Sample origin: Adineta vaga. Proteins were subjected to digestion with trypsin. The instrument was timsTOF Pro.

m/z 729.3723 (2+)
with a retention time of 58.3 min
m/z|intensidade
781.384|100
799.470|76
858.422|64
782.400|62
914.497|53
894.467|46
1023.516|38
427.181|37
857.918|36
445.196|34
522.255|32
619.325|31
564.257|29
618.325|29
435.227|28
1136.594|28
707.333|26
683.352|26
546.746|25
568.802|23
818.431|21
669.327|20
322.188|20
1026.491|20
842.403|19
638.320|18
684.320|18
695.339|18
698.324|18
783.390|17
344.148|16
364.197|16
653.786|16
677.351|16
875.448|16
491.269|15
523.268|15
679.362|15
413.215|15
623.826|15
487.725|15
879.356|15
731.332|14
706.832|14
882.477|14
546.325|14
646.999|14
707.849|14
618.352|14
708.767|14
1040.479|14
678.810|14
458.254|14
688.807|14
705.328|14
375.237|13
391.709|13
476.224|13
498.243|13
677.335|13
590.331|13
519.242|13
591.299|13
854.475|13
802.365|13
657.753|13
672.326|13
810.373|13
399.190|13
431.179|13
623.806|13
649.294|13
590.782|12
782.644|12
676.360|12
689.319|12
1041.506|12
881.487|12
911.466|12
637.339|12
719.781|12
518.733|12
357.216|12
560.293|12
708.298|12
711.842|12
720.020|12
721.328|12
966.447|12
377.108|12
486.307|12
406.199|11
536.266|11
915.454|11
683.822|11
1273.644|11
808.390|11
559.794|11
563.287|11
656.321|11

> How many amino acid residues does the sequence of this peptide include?
Residue count: 12.

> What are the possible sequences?
ASYLEIYNESIR
Assignment confidence: confident
Alternatives: none found

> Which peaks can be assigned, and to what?
375.237 (y_3) | 435.227 (b_4) | 559.794 (y_9-H2O++) | 560.293 (y_9-NH3++) | 564.257 (b_5) | 568.802 (y_9++) | 618.325 (y_5) | 677.351 (b_6) | 781.384 (y_6) | 894.467 (y_7) | 1023.516 (y_8) | 1136.594 (y_9)

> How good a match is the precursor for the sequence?
The calculated m/z is 729.3672, so the error is +7.0 ppm.